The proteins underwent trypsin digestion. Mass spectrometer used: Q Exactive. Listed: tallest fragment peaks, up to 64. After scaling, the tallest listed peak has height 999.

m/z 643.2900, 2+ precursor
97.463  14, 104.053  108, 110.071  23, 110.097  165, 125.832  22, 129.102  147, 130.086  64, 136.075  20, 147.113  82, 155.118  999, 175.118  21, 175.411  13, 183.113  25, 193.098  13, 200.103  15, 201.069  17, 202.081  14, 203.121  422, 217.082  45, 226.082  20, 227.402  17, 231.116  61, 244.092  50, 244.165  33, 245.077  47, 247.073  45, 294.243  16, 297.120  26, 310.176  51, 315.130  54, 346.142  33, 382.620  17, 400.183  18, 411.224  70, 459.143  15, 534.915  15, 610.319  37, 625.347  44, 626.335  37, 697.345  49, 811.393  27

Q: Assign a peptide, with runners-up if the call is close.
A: VMDENSAQTYK 99%

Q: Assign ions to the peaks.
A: 147.113 y1; 310.176 y2; 411.224 y3; 610.319 y5; 697.345 y6; 811.393 y7; 231.116 b2; 346.142 b3; 129.102 y1-18; 130.086 y1-17; 203.121 a2; 104.053 imm. M; 136.075 imm. Y